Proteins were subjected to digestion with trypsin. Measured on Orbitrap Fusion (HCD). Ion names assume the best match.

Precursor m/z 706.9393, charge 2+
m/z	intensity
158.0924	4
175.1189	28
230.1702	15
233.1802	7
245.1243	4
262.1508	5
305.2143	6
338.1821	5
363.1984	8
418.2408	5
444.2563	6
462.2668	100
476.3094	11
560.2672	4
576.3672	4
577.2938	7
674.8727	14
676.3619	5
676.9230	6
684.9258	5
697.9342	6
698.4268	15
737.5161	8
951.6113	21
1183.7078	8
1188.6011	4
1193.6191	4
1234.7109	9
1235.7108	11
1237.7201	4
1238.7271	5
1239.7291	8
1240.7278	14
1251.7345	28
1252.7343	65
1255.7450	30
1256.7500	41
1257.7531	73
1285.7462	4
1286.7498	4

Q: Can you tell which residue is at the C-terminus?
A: R, that is, arginine.

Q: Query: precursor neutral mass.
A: 1411.864 Da, from (m/z − 1.00728) × 2.

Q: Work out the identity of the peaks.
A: 175.12 y1 +R, 262.15 y2 +S, 363.20 y3 +T, 462.27 y4 +V, 577.29 y5 +D, 676.36 y6 +V, 737.52 b1 +[+304.2071]-K[+304.2071], 951.61 b3 +VD, 576.37 b5²⁺ +VT, 158.09 y1-NH3, 245.12 y2-NH3, 444.26 y4-H2O, 560.27 y5-NH3, 697.93 precursor-H2O²⁺, 698.43 precursor-NH3²⁺, 305.21 cleaved tag

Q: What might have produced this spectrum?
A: [+304.2071]-K[+304.2071]VDVTSR - almost certain, 99%